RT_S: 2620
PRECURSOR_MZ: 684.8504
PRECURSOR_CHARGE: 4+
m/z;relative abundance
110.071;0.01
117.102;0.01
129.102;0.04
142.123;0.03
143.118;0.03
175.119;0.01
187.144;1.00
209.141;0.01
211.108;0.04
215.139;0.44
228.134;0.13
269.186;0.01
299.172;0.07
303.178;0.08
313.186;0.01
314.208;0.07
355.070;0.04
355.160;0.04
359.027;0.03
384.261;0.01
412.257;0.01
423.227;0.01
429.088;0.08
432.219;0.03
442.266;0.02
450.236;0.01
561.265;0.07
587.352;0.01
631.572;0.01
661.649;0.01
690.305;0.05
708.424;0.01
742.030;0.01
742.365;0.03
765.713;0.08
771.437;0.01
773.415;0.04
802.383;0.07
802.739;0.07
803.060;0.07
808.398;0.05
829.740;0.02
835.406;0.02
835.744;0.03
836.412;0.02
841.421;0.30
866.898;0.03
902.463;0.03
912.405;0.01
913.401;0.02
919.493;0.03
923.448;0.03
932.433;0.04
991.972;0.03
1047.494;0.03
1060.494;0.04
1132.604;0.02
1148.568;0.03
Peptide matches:
* TIVQAIQHIEGTQEKQELEEEQR (99%)
Protein match: Transcription factor AP-4 (TFAP4, Q01664) | Protein positions: 271-293 | Protein's organism: Homo sapiens | Order not fixed by the main ion series: T1-I2, I6-Q7, G11-K15, E17-L18
Assigned peaks: a2 = 187.14 | b2 = 215.14 | y21+++ = 841.42 | internal-VQ = 228.13 | y2 = 303.18 | y19+++ = 765.71 | y13++ = 802.38 | b3 = 314.21 | internal-VQA = 299.17 | y4 = 561.27 | y5 = 690.31 | y20+++ = 808.40 | y7 = 932.43 | y8 = 1060.49 | y3 = 432.22 | y17-NH3++ = 1047.49 | y15++ = 923.45 | y16++ = 991.97 | y18+++ 13C = 742.37 | y14++ = 866.90 | b4 = 442.27 | internal-IVQA = 412.26 | y1 = 175.12 | y16+++ = 661.65 | immonium H = 110.07 | y18+++ = 742.03 | internal-QAI = 313.19

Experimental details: Sample organism: Homo sapiens. Fragment ions were generated by HCD.